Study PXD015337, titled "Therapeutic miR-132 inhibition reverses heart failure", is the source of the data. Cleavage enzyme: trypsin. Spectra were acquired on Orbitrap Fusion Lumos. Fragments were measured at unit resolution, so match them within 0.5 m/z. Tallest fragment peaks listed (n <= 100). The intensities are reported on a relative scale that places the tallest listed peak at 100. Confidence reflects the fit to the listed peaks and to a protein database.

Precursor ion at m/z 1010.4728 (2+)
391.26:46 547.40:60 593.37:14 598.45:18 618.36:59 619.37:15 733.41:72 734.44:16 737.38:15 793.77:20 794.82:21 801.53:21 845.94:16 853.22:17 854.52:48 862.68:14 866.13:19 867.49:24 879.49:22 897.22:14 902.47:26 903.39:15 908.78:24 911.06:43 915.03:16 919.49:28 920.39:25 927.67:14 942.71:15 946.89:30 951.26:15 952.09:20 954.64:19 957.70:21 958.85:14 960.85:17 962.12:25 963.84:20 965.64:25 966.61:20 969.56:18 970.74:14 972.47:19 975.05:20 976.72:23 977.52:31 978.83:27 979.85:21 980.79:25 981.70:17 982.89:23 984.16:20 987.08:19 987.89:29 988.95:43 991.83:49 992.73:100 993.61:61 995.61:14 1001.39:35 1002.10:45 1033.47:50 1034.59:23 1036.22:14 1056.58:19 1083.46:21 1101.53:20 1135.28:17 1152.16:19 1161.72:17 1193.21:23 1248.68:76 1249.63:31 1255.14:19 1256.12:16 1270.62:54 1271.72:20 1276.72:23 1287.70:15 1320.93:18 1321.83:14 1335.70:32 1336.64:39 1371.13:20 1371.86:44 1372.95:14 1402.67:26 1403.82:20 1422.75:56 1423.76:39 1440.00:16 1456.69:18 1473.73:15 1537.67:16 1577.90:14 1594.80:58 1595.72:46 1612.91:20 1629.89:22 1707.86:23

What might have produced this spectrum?
QALLGDSSSQNWDAGVTDR (very high)

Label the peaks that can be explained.
391.26,y3
547.40,y5
618.36,y6
733.41,y7
919.49,y8
1033.47,y9
1161.72,y10
1248.68,y11
1335.70,y12
1422.75,y13
1537.67,y14
1594.80,y15
1707.86,y16
854.52,y16^2+
911.06,y17^2+
598.45,b6
1101.53,b11
1287.70,b12
1402.67,b13
1473.73,b14
1629.89,b16
969.56,b10-H2O
1456.69,b14-NH3
1612.91,b16-NH3
1001.39,precursor-H2O^2+
619.37,y6 13C
734.44,y7 13C
1034.59,y9 13C
1249.63,y11 13C
1403.82,b13 13C
1423.76,y13 13C
1595.72,y15 13C

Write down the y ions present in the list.
y3, y5, y6, y7, y8, y9, y10, y11, y12, y13, y14, y15, y16 and y17.